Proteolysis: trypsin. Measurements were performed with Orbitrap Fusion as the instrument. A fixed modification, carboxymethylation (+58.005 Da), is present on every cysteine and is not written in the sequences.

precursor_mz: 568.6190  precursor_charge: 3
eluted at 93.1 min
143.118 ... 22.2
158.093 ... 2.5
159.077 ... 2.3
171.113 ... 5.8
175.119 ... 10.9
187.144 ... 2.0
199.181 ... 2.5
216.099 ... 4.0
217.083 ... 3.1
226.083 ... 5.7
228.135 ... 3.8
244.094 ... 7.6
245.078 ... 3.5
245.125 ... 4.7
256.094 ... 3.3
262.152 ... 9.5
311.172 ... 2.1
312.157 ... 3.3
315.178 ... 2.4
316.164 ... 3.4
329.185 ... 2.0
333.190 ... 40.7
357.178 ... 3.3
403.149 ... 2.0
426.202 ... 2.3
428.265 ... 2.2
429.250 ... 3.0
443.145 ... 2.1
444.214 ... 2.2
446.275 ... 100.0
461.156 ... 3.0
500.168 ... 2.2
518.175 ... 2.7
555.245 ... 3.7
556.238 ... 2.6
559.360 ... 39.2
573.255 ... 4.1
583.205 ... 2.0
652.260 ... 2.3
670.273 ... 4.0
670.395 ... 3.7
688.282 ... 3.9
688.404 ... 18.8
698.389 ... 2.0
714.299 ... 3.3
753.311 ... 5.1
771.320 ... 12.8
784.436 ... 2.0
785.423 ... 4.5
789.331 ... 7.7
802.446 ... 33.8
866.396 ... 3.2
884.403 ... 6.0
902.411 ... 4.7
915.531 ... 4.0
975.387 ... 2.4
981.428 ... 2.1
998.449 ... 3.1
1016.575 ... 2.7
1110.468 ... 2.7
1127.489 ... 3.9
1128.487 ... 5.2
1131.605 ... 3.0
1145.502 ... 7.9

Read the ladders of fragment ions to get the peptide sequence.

The precursor appears at m/z 568.6190 with charge 3+; its neutral mass is 1702.835 Da.

y-ion series, C-terminus onward, starting at 19.018 (water plus a proton):
y1 175.119: +156.101 = R
y2 262.152: +87.033 = S
y3 333.190: +71.038 = A
y4 446.275: +113.085 = L/I
y5 559.360: +113.085 = L/I
y6 688.404: +129.044 = E
y7 802.446: +114.042 = N
y8 915.531: +113.085 = L/I
y9 1016.575: +101.044 = T
y10 1131.605: +115.030 = D
Remainder from the last y ion to MH+: 572.24 = an unassigned stretch

The b ladder begins at 1.007 (a proton) and is read from the N-terminus:
b2 171.113: +170.106 = possibly A + V, or G + L/I
b3 228.135: +57.022 = G
b4 329.185: +101.050 = T
b5 444.214: +115.029 = D
b6 573.255: +129.041 = E
b7 688.282: +115.027 = D
b8 789.331: +101.049 = T
b9 902.411: +113.080 = L/I
b11 1145.502: +243.091 = possibly D + Q, or E + N, or G + W

Sequence with mass gaps: [170.106 Da]GTDEDTLNELLASR. Each L may be isoleucine.

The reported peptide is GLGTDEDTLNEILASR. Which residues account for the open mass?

The gap of 170.106 is GL, calculated 170.106.
Peptide mass: 1702.837 Da (calculated).

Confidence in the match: secure
Ion assignments: 175.119 y1 | 262.152 y2 | 333.190 y3 | 446.275 y4 | 559.360 y5 | 688.404 y6 | 802.446 y7 | 915.531 y8 | 1016.575 y9 | 1131.605 y10 | 171.113 b2 | 228.135 b3 | 329.185 b4 | 444.214 b5 | 573.255 b6 | 688.282 b7 | 789.331 b8 | 902.411 b9 | 1145.502 b11 | 158.093 y1-NH3 | 245.125 y2-NH3 | 315.178 y3-H2O | 316.164 y3-NH3 | 428.265 y4-H2O | 429.250 y4-NH3 | 670.395 y6-H2O | 784.436 y7-H2O | 785.423 y7-NH3 | 311.172 b4-H2O | 426.202 b5-H2O | 555.245 b6-H2O | 670.273 b7-H2O | 771.320 b8-H2O | 884.403 b9-H2O | 998.449 b10-H2O | 1127.489 b11-H2O | 143.118 a2 | 159.077 int GT | 216.099 int NE-CO | 217.083 int TD | 226.083 int NE-H2O | 244.094 int NE | 245.078 int DE | 357.178 int LNE | 403.149 int GTDE | 461.156 int TDED | 1128.487 b11-H2O M+1